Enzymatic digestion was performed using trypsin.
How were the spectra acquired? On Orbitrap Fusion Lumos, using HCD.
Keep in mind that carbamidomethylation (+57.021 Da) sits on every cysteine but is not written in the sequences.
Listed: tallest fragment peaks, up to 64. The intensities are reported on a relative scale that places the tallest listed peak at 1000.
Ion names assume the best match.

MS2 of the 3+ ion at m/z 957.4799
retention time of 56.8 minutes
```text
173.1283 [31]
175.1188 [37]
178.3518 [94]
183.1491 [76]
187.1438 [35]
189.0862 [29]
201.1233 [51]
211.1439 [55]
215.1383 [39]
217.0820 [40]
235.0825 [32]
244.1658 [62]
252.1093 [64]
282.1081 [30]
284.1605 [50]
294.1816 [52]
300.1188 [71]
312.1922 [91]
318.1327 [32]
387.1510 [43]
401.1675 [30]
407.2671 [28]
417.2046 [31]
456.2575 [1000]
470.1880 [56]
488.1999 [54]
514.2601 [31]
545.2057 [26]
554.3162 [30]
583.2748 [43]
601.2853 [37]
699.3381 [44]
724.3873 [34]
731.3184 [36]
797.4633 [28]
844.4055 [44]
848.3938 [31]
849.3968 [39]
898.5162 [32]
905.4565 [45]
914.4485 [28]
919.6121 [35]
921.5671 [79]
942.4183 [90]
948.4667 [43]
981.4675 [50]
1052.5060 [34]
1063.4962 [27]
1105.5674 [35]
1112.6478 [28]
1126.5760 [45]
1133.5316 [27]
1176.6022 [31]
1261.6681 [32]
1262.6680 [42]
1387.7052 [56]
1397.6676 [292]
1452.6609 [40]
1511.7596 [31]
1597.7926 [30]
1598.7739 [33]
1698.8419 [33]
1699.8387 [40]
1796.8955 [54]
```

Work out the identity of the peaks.
y1 +R: 175.1188
y4 +PPS: 456.2575
y6 +CD: 731.3184
y7 +L: 844.4055
y8 +H: 981.4675
y9 +A: 1052.5060
y12 +PFT: 1397.6676
y12 2+: 699.3381
y14 +SL: 1597.7926
y15 +T: 1698.8419
y16 2+ +E: 914.4485
y20 2+: 1126.5760
b2 +IS: 201.1233
b4 +TD: 417.2046
y16-H2O 2+: 905.4565
b3-H2O: 284.1605
b6-H2O: 601.2853
a2: 173.1283
int PI-CO: 183.1491
int IT-CO: 187.1438
int PI: 211.1439
int IT: 215.1383
int TD: 217.0820
int TPI-H2O: 294.1816
int TDT-H2O: 300.1188
int TPI: 312.1922
int TDT: 318.1327
y15 13C: 1699.8387

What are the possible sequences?
- ISTDTTPITIETSLPFTAHLCDPPSR: 99%

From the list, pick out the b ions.
b2 and b4.

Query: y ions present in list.
y1, y4, y6, y7, y8, y9, y12, y14, y15, y16 and y20.

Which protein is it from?
Pyruvate dehydrogenase E1 component subunit alpha-1, mitochondrial (E1 ALPHA, P52901), residues 25 to 50 (shared; other genes: 2).

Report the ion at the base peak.
At m/z 456.2575: y4, corresponding to the last 4 residues (PPSR), charge 1+.